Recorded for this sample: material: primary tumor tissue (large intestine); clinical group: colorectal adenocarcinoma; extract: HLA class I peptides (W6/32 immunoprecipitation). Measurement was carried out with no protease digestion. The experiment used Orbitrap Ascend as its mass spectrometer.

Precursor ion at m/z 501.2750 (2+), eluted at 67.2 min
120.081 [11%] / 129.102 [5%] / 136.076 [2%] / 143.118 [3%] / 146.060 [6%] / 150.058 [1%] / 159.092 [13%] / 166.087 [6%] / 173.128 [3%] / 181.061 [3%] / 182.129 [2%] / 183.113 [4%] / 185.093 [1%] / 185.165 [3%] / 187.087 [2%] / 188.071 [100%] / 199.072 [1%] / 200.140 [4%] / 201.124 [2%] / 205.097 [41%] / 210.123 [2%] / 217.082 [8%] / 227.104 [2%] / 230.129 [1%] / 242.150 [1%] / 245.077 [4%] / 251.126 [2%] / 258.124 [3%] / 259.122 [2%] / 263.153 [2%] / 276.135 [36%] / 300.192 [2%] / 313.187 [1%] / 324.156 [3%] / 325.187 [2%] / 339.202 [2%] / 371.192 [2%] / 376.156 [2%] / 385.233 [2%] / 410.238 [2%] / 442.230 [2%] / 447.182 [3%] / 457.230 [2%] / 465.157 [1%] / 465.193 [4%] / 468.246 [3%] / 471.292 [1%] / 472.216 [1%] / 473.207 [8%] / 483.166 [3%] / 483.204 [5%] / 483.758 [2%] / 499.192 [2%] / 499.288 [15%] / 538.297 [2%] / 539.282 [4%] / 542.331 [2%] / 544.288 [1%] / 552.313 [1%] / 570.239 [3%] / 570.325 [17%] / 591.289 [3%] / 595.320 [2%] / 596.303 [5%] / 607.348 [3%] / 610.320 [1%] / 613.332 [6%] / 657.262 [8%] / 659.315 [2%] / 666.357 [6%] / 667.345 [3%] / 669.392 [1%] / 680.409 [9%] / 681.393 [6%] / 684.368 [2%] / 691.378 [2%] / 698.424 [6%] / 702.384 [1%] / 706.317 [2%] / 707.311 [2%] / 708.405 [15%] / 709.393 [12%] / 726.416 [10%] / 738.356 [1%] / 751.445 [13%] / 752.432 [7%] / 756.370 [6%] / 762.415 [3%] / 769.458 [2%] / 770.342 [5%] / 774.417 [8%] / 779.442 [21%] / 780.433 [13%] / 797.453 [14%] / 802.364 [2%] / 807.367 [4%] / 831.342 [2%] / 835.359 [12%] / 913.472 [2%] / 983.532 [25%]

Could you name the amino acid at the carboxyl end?
That is tryptophan (W).

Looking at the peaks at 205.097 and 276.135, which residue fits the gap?
The distance between the peaks is 71.038, which fits the residue mass of alanine (A), 71.037.

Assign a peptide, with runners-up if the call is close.
1. QVKEAGIAW	99%

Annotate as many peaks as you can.
205.097 (y(1)) | 276.135 (y(2)) | 774.417 (y(7)) | 613.332 (b(6)) | 726.416 (b(7)) | 797.453 (b(8)) | 187.087 (y(1)-H2O) | 258.124 (y(2)-H2O) | 210.123 (b(2)-H2O) | 339.202 (b(3)-NH3) | 468.246 (b(4)-NH3) | 538.297 (b(5)-H2O) | 539.282 (b(5)-NH3) | 595.320 (b(6)-H2O) | 596.303 (b(6)-NH3) | 708.405 (b(7)-H2O) | 709.393 (b(7)-NH3) | 779.442 (b(8)-H2O) | 780.433 (b(8)-NH3) | 200.140 (a(2)) | 698.424 (a(7)) | 769.458 (a(8)) | 242.150 (internal AGI) | 313.187 (internal AGIA) | 371.192 (internal EAGI) | 159.092 (Imm-W)
Probable second peptide in the scan: DEARFSEF/2 at m/z 500.72, with 166.087 (y(1)) | 245.077 (b(2)) | 472.216 (b(4)) | 706.317 (b(6)) | 756.370 (y(6)) | 835.359 (b(7))